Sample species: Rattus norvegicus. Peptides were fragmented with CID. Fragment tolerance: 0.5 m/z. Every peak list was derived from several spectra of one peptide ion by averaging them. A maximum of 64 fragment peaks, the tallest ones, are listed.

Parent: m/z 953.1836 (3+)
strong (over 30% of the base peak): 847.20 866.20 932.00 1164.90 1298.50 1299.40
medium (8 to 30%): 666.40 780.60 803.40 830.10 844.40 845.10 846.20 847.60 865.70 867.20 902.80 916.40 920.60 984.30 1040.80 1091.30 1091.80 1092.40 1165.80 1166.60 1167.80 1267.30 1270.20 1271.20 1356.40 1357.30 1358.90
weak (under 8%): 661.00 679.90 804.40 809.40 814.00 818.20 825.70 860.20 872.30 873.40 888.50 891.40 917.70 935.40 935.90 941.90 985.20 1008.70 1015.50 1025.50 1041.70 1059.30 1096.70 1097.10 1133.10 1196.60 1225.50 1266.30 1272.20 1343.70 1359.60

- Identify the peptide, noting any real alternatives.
  - VYGPIFTLYLGM(ox)KPFVVLHGYEAVK | confident, 99%

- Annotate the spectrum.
  666.40 y6+, 803.40 y7+, 916.40 y8+, 1015.50 y9+, 1358.90 y12+, 679.90 y12++, 846.20 y15++, 902.80 y16++, 984.30 y17++, 1040.80 y18++, 1091.30 y19++, 1164.90 y20++, 847.20 y22+++, 1298.50 y23++, 866.20 y23+++, 891.40 b8+, 1167.80 b10+, 1356.40 b24++, 873.40 b8-H2O+, 804.40 y7+ 13C

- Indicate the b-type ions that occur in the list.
  b8, b10 and b24.

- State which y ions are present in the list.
  y6, y7, y8, y9, y12, y15, y16, y17, y18, y19, y20, y22 and y23.